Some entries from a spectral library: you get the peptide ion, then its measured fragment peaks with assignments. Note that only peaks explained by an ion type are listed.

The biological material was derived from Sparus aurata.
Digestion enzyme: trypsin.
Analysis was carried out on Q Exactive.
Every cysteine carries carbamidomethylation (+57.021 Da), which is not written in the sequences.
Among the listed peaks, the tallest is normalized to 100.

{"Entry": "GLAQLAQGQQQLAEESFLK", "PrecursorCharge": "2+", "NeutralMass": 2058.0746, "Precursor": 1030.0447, "peaks": {"143.1177": [28, "a2"], "171.1124": [46, "b2"], "200.1024": [49, "int(AQ)"], "242.1489": [35, "b3"], "257.1232": [18, "int(QQ)"], "313.1856": [25, "int(LAQ)"], "353.1801": [40, "b4-NH3"], "370.2084": [33, "b4"], "466.2643": [35, "b5-NH3"], "483.2906": [19, "b5"], "494.2961": [22, "y4"], "554.3297": [28, "b6"], "623.3368": [26, "y5"], "752.3797": [35, "y6"], "823.4164": [50, "y7"], "936.4995": [29, "y8"], "1377.7000": [100, "y12"], "1488.7308": [42, "y13-NH3"], "1505.7460": [46, "y13"], "1576.7909": [67, "y14"], "1689.8794": [26, "y15"]}}
Confidence: confident

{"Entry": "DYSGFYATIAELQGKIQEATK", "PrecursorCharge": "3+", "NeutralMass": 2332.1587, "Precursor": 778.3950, "peaks": {"187.1433": [6, "int(TI-CO)"], "197.1276": [5, "int(TI-H2O)"], "215.1380": [12, "int(TI)"], "235.1066": [4, "int(YA)"], "242.1486": [5, "int(LQ)"], "243.1328": [6, "int(EL)"], "248.1592": [6, "y2"], "251.1014": [100, "a2"], "279.0962": [21, "b2"], "292.1275": [8, "int(SGF)"], "318.1432": [5, "int(YAT-H2O)"], "319.1961": [5, "y3"], "336.1536": [4, "int(YAT)"], "348.1172": [5, "b3-H2O"], "366.1273": [5, "b3"], "405.1386": [6, "b4-H2O"], "448.2380": [4, "y4"], "576.2955": [7, "y5"], "658.3597": [9, "y12++"], "689.3799": [9, "y6"], "714.9030": [5, "y13++"], "765.4265": [12, "y14++"], "800.9451": [15, "y15++"], "874.4954": [20, "y8"], "882.4771": [15, "y16++"], "956.0120": [4, "y17++"], "984.5226": [10, "y18++"], "985.5258": [11, "y9-NH3"], "1002.5534": [12, "y9"], "1028.0374": [12, "y19++"], "1115.6381": [13, "y10"], "1244.6790": [12, "y11"], "1315.7177": [24, "y12"], "1428.7988": [7, "y13"], "1529.8468": [5, "y14"]}}
Confidence: confident

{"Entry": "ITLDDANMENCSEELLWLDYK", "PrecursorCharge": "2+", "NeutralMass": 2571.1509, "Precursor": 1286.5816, "peaks": {"187.1441": [18, "a2"], "197.1285": [11, "b2-H2O"], "201.1232": [5, "int(LD-CO)"], "215.1388": [23, "b2"], "229.1179": [6, "int(LD)"], "292.1653": [5, "y2-H2O"], "300.1701": [10, "int(LW)"], "302.0976": [7, "int(DDA)"], "310.1755": [74, "y2"], "310.2120": [9, "b3-H2O"], "330.1657": [8, "int(TLD)"], "344.1443": [11, "int(LDD)"], "415.1979": [9, "int(WLD)"], "416.1399": [7, "int(DDAN)"], "425.2021": [51, "y3"], "443.2498": [8, "b4"], "445.1919": [8, "int(TLDD)"], "528.2816": [5, "int(LWLD)"], "538.2866": [67, "y4"], "540.2648": [6, "b5-H2O"], "558.2772": [5, "b5"], "578.2592": [5, "int(WLDY)"], "611.3036": [8, "b6-H2O"], "724.3654": [100, "y5"], "743.3542": [10, "b7"], "837.4483": [38, "y6"], "856.3914": [5, "b8-H2O"], "950.5339": [17, "y7"], "1079.5764": [13, "y8"], "1208.6250": [6, "y9"], "1295.6525": [17, "y10"], "1455.6775": [25, "y11"], "1569.7231": [36, "y12"], "1680.7520": [7, "y13-H2O"], "1698.7649": [23, "y13"], "1829.8007": [10, "y14"], "1943.8456": [7, "y15"], "2014.8888": [5, "y16"]}}
Confidence: confident

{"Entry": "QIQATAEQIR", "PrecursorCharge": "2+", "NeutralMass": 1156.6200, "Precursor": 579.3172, "peaks": {"84.0448": [61, "imm(E-H2O)"], "86.0969": [83, "imm(L/I)"], "101.0713": [63, "a1"], "102.0552": [19, "imm(E)"], "175.1184": [36, "y1"], "214.1546": [88, "a2"], "224.1387": [33, "b2-H2O"], "225.1227": [16, "b2-NH3"], "242.1492": [32, "b2"], "244.1285": [22, "int(ATA)"], "352.1968": [21, "b3-H2O"], "353.1810": [65, "b3-NH3"], "416.2598": [14, "y3"], "449.7393": [20, "y8-H2O++"], "545.3004": [28, "y4"], "570.3095": [34, "parent-H2O++"], "616.3411": [51, "y5"], "717.3896": [58, "y6"], "770.4127": [11, "y7-H2O"], "788.4249": [100, "y7"], "916.4832": [75, "y8"]}}
Confidence: confident